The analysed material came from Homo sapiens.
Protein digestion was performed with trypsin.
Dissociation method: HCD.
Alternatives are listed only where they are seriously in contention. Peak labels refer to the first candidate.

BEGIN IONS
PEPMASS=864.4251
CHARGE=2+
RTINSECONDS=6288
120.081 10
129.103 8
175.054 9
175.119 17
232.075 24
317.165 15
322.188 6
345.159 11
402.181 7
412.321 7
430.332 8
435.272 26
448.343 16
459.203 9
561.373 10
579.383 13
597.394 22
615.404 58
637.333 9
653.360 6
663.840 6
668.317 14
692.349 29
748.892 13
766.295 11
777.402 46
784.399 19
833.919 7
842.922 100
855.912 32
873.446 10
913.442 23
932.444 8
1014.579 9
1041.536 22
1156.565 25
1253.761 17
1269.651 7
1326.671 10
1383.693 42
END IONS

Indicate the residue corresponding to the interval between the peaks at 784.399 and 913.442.
The gap is 129.043, which matches glutamate (E), residue mass 129.043.

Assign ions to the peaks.
- 175.119: y1
- 322.188: y2
- 435.272: y3
- 637.333: y5
- 784.399: y6
- 913.442: y7
- 1041.536: y8
- 1156.565: y9
- 1269.651: y10
- 1326.671: y11
- 663.840: y11++
- 1383.693: y12
- 692.349: y12++
- 748.892: y13++
- 777.402: y14++
- 175.054: b1
- 232.075: b2
- 345.159: b3
- 402.181: b4
- 459.203: b5
- 317.165: a3
- 855.912: parent-NH3++
- 120.081: immonium F

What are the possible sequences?
(+43.01)-MGIGGLDKEFSDIFR - almost certain